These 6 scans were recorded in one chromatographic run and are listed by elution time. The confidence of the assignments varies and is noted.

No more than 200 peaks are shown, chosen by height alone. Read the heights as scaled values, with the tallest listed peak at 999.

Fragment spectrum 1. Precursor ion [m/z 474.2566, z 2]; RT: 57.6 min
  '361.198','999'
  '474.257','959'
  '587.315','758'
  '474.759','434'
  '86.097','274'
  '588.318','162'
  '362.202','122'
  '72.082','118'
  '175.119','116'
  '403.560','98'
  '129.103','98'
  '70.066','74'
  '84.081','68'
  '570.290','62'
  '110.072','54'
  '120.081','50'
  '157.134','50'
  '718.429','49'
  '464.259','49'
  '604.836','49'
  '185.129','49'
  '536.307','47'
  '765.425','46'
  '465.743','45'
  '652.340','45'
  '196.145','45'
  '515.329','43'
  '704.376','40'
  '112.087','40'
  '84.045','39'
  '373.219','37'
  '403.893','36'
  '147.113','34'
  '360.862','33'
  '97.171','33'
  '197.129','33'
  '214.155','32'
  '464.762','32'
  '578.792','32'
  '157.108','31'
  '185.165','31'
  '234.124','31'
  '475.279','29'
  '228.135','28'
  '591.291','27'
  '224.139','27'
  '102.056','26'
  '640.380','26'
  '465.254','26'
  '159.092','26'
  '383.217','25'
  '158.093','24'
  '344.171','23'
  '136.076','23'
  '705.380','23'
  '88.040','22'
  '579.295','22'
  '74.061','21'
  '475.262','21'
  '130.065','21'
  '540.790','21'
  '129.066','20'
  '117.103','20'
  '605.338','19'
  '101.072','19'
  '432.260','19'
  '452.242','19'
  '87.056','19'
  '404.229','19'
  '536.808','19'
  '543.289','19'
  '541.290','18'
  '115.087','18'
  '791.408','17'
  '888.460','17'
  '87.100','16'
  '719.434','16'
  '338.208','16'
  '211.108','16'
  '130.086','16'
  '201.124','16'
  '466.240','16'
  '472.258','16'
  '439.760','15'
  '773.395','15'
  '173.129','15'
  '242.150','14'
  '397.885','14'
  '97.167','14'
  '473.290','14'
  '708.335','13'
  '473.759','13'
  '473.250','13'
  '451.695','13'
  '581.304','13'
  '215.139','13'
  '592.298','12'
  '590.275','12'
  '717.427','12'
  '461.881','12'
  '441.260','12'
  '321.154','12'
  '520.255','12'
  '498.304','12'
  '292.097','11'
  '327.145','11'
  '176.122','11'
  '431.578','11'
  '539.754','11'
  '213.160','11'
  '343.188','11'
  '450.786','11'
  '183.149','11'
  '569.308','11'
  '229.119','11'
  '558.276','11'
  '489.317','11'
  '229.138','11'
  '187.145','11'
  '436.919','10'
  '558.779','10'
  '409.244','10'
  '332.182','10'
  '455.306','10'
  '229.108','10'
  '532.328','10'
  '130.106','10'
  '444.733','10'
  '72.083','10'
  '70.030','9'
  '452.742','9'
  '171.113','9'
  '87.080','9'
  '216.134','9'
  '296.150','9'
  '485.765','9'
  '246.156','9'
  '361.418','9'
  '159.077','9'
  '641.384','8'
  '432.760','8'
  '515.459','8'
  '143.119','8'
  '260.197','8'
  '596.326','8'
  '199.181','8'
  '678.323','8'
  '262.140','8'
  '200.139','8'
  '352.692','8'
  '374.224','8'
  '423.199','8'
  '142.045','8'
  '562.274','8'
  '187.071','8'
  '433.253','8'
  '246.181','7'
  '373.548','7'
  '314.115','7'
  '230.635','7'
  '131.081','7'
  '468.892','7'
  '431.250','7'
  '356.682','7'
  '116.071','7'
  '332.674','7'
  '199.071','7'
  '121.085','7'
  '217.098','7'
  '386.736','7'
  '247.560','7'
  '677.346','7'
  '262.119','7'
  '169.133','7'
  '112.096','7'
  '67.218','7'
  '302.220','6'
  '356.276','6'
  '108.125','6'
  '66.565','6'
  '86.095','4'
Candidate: no confident match
Neutral mass: 946.499 Da

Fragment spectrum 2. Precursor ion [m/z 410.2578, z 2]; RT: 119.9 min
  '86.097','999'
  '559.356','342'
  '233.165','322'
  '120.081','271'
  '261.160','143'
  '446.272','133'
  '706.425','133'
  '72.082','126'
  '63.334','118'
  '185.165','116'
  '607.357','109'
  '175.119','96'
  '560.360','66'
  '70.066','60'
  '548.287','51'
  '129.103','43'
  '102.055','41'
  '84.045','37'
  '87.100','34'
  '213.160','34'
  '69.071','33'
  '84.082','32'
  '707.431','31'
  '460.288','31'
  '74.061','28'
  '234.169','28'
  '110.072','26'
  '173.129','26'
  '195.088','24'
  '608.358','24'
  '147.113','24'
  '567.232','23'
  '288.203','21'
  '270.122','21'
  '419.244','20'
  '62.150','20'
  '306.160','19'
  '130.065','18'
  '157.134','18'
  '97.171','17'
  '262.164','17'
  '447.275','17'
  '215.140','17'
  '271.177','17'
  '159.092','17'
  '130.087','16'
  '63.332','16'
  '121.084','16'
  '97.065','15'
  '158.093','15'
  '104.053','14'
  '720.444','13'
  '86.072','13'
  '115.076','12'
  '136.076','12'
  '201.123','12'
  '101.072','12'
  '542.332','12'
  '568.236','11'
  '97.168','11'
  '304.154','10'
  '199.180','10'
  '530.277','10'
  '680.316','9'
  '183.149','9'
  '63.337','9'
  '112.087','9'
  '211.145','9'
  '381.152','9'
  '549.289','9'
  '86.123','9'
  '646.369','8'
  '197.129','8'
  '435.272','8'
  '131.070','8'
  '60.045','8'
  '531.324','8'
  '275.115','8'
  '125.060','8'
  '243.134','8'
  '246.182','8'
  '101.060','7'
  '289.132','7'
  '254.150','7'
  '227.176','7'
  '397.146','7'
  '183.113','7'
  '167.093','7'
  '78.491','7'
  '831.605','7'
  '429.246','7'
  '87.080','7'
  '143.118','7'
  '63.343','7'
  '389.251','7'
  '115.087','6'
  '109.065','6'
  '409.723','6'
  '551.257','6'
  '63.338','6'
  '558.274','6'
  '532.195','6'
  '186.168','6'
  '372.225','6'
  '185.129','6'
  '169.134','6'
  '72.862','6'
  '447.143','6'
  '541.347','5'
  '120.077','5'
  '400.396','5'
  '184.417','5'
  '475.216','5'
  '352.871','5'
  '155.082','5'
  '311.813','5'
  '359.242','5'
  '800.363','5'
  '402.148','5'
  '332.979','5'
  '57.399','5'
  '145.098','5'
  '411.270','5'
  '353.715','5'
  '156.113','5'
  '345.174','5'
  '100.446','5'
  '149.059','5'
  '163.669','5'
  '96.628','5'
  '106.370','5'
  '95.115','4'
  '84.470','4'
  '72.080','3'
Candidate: IFLGTLR
Estimated probability: 85%
Mods: none | Mass error: -0.5 ppm | Explained intensity: 62% | Neutral mass: 818.501 Da | Order taken from the database: none
Fragment ions: 74.061 [immonium T]; 86.097 [immonium L/I]; 87.100 [immonium L/I iso1]; 112.087 [immonium R-NH3]; 120.081 [immonium F]; 121.084 [immonium F iso1]; 158.093 [y1-NH3]; 175.119 [y1]; 197.129 [internal TL-H2O]; 215.140 [internal TL]; 233.165 [a2]; 234.169 [a2 iso1]; 261.160 [b2]; 262.164 [b2 iso1]; 271.177 [y2-NH3]; 288.203 [y2]; 353.715 [y6²⁺]; 372.225 [y3-NH3]; 389.251 [y3]; 429.246 [y4-NH3]; 446.272 [y4]; 447.275 [y4 iso1]; 541.347 [y5-H2O]; 542.332 [y5-NH3]; 559.356 [y5]; 560.360 [y5 iso1]; 706.425 [y6]; 707.431 [y6 iso1]

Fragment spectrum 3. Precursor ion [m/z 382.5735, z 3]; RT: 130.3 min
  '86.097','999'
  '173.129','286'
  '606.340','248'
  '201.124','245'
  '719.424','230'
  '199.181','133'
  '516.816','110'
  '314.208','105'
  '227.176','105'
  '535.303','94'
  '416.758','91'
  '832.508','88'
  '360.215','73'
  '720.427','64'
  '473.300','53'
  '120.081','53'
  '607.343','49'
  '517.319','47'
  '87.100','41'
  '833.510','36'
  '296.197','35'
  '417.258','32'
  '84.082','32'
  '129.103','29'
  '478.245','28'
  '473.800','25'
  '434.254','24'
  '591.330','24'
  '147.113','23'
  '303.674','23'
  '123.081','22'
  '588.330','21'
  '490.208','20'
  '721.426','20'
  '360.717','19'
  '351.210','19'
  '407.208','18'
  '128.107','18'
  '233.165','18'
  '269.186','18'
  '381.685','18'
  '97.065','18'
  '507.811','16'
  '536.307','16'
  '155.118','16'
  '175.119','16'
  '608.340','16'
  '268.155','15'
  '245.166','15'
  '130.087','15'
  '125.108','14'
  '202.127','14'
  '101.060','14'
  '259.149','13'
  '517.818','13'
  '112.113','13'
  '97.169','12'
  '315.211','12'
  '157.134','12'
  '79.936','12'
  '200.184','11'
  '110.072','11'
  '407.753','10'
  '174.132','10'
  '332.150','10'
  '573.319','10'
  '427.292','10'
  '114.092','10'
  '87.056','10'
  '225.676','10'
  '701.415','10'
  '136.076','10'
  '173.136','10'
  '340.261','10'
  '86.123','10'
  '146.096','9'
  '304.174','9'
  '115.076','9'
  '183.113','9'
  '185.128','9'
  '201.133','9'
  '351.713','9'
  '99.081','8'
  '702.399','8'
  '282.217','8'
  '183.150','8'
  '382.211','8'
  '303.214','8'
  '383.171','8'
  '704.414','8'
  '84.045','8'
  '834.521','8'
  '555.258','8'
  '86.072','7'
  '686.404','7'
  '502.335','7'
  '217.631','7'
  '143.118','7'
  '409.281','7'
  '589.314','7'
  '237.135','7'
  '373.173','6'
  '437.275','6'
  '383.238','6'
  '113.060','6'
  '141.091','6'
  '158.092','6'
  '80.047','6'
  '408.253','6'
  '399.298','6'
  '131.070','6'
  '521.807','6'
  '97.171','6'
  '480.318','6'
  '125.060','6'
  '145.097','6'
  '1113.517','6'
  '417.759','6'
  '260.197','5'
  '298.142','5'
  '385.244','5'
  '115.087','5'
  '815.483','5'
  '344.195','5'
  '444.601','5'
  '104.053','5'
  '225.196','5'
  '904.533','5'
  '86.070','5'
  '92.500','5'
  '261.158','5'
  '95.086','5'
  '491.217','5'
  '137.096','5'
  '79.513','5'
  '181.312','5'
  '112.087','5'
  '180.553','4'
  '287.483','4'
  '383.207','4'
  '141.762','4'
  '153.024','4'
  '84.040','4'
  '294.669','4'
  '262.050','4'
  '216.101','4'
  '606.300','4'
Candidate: not identified
Neutral mass: 1144.699 Da

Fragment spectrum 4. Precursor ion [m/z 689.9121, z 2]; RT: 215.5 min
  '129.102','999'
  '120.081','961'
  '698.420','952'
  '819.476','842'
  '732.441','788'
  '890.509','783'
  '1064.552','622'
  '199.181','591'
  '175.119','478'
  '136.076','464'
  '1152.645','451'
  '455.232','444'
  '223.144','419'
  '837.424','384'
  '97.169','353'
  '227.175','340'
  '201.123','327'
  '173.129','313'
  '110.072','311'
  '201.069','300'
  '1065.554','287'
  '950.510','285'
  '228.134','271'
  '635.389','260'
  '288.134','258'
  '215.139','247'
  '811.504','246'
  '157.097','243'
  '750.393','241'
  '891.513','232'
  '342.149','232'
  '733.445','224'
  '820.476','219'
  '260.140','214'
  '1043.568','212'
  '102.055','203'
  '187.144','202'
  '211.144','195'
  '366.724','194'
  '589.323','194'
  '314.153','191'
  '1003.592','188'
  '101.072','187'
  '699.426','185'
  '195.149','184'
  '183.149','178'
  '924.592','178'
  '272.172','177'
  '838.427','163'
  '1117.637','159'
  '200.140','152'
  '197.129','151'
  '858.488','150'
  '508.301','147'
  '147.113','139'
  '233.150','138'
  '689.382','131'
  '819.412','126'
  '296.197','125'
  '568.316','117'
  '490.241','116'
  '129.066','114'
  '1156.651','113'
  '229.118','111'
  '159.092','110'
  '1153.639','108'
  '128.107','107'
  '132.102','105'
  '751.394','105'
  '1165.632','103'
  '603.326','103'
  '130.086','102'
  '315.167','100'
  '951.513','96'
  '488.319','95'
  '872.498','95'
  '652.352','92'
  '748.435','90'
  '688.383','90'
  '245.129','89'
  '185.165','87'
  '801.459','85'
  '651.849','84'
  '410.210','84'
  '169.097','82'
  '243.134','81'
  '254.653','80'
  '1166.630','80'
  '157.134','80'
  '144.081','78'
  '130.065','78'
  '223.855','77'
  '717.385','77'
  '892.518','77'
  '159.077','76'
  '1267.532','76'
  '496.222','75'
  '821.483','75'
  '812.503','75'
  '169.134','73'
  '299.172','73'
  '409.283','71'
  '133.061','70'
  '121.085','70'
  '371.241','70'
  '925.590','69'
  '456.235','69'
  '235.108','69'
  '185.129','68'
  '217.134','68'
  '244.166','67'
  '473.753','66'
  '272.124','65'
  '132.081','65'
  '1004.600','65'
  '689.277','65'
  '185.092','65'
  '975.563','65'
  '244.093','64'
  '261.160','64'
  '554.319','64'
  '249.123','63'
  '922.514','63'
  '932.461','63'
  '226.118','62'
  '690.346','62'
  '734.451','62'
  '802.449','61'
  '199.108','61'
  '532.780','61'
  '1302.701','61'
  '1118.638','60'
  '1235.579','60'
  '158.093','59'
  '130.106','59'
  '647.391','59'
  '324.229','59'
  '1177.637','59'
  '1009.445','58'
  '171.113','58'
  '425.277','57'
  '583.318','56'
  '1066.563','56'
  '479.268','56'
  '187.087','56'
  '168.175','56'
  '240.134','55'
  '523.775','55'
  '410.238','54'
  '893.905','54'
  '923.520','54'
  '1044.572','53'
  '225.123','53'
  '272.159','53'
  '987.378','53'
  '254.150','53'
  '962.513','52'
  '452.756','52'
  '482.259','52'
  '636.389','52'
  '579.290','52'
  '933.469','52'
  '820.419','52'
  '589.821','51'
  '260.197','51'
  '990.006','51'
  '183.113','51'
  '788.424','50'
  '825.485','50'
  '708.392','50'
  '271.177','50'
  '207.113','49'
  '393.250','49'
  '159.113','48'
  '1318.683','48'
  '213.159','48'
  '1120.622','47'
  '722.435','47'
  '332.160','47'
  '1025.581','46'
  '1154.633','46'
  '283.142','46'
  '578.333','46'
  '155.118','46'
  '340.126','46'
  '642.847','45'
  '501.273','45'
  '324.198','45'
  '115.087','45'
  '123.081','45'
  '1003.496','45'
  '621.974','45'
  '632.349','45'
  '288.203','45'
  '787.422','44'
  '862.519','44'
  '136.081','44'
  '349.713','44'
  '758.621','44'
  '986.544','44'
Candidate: ILC(+125.05)LLPELLAR
Estimated probability: 75%
Neutral mass: 1377.810 Da
Fragment ions: 102.055 [immonium E]; 158.093 [y1-NH3]; 175.119 [y1]; 199.181 [a2]; 227.175 [b2]; 349.713 [y6²⁺]; 455.232 [b3]; 456.235 [b3 iso1]; 568.316 [b4]; 698.420 [y6]; 699.426 [y6 iso1]; 811.504 [y7]; 812.503 [y7 iso1]; 924.592 [y8]; 925.590 [y8 iso1]; 1152.645 [y9]; 1153.639 [y9 iso1]; 1154.633 [y9 iso2]

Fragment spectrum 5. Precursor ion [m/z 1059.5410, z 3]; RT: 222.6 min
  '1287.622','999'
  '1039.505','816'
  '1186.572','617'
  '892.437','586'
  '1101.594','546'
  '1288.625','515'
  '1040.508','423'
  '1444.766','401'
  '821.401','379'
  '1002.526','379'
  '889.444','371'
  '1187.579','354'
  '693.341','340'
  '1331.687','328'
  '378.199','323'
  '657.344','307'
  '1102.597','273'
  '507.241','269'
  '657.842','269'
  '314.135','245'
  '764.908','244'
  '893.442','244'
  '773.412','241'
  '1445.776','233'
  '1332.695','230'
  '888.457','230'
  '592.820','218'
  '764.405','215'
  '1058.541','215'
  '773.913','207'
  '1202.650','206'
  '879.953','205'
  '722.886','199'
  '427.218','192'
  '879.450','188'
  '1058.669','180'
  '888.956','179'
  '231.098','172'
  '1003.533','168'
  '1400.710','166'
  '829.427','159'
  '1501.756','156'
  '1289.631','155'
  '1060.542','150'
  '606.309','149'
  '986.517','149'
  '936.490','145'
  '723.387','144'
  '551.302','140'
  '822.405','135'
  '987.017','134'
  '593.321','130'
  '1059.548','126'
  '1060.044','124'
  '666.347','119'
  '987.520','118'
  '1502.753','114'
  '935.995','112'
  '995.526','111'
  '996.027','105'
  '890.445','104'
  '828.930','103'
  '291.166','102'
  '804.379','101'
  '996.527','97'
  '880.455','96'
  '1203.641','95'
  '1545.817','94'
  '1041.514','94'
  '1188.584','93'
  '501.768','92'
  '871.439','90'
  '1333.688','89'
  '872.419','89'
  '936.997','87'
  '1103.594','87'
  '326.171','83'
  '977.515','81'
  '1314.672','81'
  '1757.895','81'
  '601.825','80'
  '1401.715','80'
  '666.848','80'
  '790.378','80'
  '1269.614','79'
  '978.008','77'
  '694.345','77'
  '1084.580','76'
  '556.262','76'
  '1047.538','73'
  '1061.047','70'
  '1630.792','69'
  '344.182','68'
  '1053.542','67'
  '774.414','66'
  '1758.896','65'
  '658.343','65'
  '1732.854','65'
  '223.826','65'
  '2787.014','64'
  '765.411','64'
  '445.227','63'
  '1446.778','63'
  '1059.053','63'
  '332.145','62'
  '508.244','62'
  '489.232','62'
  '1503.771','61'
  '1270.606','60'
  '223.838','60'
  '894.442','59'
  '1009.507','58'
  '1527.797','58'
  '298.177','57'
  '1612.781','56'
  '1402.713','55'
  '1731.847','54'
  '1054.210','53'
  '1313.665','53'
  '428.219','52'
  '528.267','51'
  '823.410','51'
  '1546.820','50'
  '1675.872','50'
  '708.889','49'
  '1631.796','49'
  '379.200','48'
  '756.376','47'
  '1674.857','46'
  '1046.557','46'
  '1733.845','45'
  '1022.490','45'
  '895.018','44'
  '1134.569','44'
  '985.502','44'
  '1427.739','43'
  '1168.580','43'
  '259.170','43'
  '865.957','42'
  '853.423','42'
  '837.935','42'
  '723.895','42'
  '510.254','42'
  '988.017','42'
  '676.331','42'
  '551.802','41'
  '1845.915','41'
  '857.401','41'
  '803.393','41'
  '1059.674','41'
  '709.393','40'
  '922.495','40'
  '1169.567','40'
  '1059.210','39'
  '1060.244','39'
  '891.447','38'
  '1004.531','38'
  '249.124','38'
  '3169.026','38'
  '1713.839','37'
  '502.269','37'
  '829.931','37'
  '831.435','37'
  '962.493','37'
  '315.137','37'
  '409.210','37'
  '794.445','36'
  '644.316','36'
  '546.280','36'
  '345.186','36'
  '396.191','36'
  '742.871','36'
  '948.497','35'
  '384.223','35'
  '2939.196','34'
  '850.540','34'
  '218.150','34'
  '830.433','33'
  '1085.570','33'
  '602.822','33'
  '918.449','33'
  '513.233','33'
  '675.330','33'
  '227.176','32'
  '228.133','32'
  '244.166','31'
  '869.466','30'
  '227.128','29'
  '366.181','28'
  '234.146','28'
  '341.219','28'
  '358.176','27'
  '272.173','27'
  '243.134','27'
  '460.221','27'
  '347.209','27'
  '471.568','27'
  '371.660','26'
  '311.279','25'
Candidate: no peptide assigned
Neutral mass: 3175.601 Da

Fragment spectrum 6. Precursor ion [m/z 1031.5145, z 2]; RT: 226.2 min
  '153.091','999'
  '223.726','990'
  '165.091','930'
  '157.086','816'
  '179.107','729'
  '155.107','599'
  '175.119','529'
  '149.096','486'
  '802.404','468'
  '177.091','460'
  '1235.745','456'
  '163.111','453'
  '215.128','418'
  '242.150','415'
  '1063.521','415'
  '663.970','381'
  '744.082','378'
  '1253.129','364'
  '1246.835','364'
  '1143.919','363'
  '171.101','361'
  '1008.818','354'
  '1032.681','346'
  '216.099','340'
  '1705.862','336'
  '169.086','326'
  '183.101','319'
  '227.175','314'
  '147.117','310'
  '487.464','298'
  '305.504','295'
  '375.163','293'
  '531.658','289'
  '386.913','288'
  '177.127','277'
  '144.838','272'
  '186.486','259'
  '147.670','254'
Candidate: none found
Neutral mass: 2061.014 Da

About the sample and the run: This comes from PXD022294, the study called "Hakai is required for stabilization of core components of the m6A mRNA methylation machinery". Sample origin: Drosophila melanogaster. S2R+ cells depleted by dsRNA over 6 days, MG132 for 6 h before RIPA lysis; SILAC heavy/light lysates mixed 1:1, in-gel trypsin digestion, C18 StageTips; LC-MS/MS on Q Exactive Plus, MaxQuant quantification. Recorded for this sample: strain: S2R+; material: cells; genotype: control knockdown (lacZ dsRNA). Proteolytic enzyme: trypsin. The peptide ions were fragmented by HCD; the mass spectrometer was Q Exactive Plus.